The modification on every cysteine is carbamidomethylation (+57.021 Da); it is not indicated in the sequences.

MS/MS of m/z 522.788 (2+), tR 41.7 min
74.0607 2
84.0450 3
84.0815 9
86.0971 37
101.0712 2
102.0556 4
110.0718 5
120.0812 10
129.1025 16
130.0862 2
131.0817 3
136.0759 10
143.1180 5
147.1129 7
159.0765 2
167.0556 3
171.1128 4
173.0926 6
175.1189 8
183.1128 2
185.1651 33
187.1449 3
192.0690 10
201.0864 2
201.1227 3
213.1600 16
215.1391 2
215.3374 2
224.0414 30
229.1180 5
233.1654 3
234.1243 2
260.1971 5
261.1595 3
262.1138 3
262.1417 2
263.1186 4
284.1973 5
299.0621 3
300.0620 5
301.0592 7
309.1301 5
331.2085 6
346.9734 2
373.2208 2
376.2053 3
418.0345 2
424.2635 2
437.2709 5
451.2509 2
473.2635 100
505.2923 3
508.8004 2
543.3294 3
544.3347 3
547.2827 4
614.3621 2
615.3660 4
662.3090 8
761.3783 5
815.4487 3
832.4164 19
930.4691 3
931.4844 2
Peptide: LVAVDTDGVR
Estimated probability: 99%
Runners-up: nothing close
Explained intensity: 31%
Backbone bonds with an ion: 7 of 9
Protein: FtsH protease (FTSH, D8LBE1)
Taxon: Ectocarpus siliculosus
What each peak is: 86.10: imm(L/I) | 185.17: a2 | 832.42: y8 | 213.16: b2 | 175.12: y1 | 662.31: y6 | 331.21: y3 | 284.20: b3 | 761.38: y7 | 547.28: y5 | 931.48: y9 | 74.06: imm(T)

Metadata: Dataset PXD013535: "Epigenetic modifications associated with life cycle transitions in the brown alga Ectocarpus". Biological source: Ectocarpus siliculosus. Experimental condition: strain: Ec32; material: histones from isolated nuclei; extract: acid-extracted histones, SDS-PAGE gel band, protease digest. The protease used was trypsin. Recorded with HCD fragmentation (instrument: Q Exactive HF-X).